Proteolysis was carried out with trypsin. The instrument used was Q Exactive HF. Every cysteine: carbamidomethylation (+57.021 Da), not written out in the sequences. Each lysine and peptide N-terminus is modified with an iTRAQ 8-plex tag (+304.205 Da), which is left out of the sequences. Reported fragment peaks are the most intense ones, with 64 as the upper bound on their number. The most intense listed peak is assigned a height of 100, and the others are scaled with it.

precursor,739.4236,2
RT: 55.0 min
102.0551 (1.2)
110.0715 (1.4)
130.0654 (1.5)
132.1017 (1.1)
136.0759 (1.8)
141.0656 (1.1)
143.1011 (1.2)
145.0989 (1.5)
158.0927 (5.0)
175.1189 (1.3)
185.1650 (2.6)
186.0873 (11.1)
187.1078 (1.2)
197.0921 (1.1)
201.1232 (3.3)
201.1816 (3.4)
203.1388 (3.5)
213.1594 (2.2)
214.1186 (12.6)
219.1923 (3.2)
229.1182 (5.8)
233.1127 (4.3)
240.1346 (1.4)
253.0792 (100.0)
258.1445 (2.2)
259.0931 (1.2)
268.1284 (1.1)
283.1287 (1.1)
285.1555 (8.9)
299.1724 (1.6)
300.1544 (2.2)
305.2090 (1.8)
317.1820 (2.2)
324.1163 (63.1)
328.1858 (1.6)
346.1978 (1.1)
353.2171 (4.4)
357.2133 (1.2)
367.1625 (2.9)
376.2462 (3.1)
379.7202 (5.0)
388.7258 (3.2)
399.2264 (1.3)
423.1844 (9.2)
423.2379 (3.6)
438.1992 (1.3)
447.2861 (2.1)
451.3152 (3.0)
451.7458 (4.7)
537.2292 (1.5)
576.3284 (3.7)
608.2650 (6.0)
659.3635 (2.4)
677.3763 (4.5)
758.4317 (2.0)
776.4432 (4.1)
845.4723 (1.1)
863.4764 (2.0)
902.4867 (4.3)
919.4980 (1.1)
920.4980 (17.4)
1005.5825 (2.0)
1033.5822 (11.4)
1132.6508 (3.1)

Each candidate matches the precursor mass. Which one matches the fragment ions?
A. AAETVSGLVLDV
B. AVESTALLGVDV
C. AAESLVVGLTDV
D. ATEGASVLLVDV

A, peptide AAETVSGLVLDV.

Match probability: 0.99
Assigned peaks: E immonium 102.06 | y2 233.11 | y3-H2O 328.19 | y3 346.20 | b1 376.25 | b2 447.29 | b3 576.33 | b4-H2O 659.36 | b4 677.38 | b5-H2O 758.43 | b5 776.44 | b6-H2O 845.47 | b6 863.48 | b7-H2O 902.49 | b7 920.50 | a8 1005.58 | b8 1033.58 | b9 1132.65